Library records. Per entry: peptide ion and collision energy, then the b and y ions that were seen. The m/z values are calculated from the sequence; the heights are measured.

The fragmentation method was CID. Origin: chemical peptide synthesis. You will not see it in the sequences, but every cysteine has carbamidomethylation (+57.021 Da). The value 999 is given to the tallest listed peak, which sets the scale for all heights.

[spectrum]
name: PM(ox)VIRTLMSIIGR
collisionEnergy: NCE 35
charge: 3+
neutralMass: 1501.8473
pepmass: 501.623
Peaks
175.119(30) y1
232.140(30) y2
245.095(80) b2
307.178(30) b5^2
338.694(20) y6^2
344.164(40) b3
345.224(160) y3
357.702(60) b6^2
414.244(180) b7^2
457.248(20) b4
458.309(90) y4
523.280(60) b9^2
523.811(110) y9^2
545.341(240) y5
579.822(20) b10^2
580.353(170) y10^2
613.349(20) b5
629.887(999) y11^2
636.364(70) b11^2
676.381(170) y6
703.405(350) y12^2
714.397(30) b6
789.465(20) y7
827.481(40) b7
890.513(10) y8
958.521(10) b8

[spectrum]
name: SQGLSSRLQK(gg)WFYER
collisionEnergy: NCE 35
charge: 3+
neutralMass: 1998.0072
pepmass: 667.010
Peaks
216.098(30) b2
273.119(20) b3
358.688(20) b7^2
386.203(10) b4
467.225(30) y3
521.759(20) y6^2
585.788(10) y7^2
600.328(70) b10^2
614.293(50) y4
642.330(10) y8^2
693.368(20) b11^2
716.369(10) b7
720.381(20) y9^2
763.897(70) y10^2
766.902(10) b12^2
800.373(60) y5
807.413(200) y11^2
829.453(20) b8
863.955(100) y12^2
892.466(999) y13^2
957.511(30) b9
1042.510(20) y6

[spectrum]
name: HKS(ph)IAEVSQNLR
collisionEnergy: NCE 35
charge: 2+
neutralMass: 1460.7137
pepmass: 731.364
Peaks
266.161(699) b2
288.203(50) y2
402.246(110) y3
433.160(10) b3
466.716(50) b8^2
530.305(230) y4
546.244(70) b4
587.766(30) b10^2
598.787(20) y10^2
617.281(999) b5
662.835(210) y11^2
716.405(709) y6
746.323(130) b6
845.448(709) y7
916.485(759) y8
932.424(60) b8
1029.569(919) y9
1060.482(30) b9
1174.525(60) b10
1196.567(769) y10
1287.609(90) b11

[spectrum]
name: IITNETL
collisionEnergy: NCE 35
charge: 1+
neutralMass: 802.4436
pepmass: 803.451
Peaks
233.150(30) y2
328.223(50) b3
362.192(30) y3
442.266(90) b4
476.235(50) y4
571.309(959) b5
577.283(569) y5
672.356(999) b6
690.367(100) y6

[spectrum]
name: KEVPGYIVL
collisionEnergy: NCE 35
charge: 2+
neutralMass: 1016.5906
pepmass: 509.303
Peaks
227.637(20) b4^2
231.170(100) y2
258.145(10) b2
344.254(50) y3
357.213(529) b3
394.221(130) b7^2
443.755(999) b8^2
454.266(10) b4
564.339(10) y5
661.392(519) y6
674.351(90) b6
760.460(20) y7
787.435(350) b7
886.503(230) b8
889.503(80) y8

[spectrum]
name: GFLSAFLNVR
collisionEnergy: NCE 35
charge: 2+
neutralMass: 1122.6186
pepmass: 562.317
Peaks
175.119(60) y1
205.097(140) b2
274.187(140) y2
318.181(220) b3
360.214(40) y6^2
388.230(529) y3
403.730(40) y7^2
405.213(190) b4
460.272(539) y8^2
476.250(460) b5
501.314(430) y4
533.806(559) y9^2
623.319(180) b6
648.383(999) y5
719.420(400) y6
736.403(350) b7
806.452(859) y7
850.446(130) b8
919.536(210) y8
949.514(110) b9

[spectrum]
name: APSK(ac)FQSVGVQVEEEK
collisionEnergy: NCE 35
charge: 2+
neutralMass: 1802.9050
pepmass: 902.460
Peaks
276.155(30) y2
405.198(80) y3
426.235(100) b4
534.241(190) y4
573.303(120) b5
586.309(20) b11^2
616.312(60) y11^2
633.309(180) y5
635.843(10) b12^2
689.846(10) y12^2
700.364(20) b13^2
701.362(210) b6
761.368(300) y6
774.899(40) y13^2
788.394(80) b7
818.415(50) y14^2
829.407(30) b15^2
860.436(150) y7
866.941(290) y15^2
887.462(190) b8
917.457(999) y8
944.484(40) b9
1016.526(290) y9
1043.552(120) b10
1103.558(599) y10
1171.611(70) b11
1231.616(280) y11
1270.679(100) b12
1378.685(370) y12
1399.722(70) b13
1528.764(70) b14
1548.790(20) y13
1635.822(50) y14
1657.807(50) b15

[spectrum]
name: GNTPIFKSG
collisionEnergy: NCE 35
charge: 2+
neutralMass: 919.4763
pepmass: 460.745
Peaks
163.071(55) y2
172.072(111) b2
273.119(555) b3
291.166(166) y3
324.689(111) y6^2
375.213(222) y7^2
423.229(166) b8^2
432.235(55) y8^2
438.235(222) y4
630.325(111) b6
648.372(999) y6
749.419(111) y7
758.420(166) b7

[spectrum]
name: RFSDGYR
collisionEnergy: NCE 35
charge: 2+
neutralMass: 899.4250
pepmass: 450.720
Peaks
175.119(80) y1
304.177(20) b2
372.669(70) y6^2
391.209(30) b3
395.204(999) y3
506.236(929) b4
510.231(20) y4
563.257(70) b5
597.263(70) y5
726.321(140) b6
744.331(100) y6

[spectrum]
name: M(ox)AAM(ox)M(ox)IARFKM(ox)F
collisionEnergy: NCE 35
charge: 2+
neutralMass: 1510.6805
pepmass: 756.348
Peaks
290.117(105) b3
313.122(526) y2
437.152(53) b4
441.217(158) y3
462.709(105) b8^2
536.243(210) b9^2
584.188(105) b5
588.285(263) y4
600.290(999) b10^2
611.793(105) y9^2
647.311(263) y10^2
673.808(579) b11^2
682.830(210) y11^2
697.272(105) b6
744.386(368) y5
815.423(263) y6
924.410(263) b8
928.507(105) y7
1071.478(315) b9
1075.543(53) y8
1199.573(736) b10
1222.578(53) y9

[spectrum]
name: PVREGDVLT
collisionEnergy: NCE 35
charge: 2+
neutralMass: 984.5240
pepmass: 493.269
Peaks
197.128(20) b2
233.150(100) y2
241.640(10) b4^2
270.150(10) b5^2
327.664(170) b6^2
332.218(20) y3
353.230(170) b3
377.198(490) b7^2
395.209(60) y7^2
433.740(999) b8^2
444.743(170) y8^2
447.245(110) y4
482.272(330) b4
504.266(20) y5
539.294(50) b5
633.309(270) y6
654.321(150) b6
753.389(599) b7
789.410(60) y7
866.473(360) b8
888.479(20) y8

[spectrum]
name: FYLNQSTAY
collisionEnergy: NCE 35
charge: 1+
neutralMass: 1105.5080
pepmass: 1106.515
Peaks
569.257(53) y5
666.325(131) b5
683.299(79) y6
753.357(79) b6
796.384(105) y7
854.404(105) b7
925.441(999) b8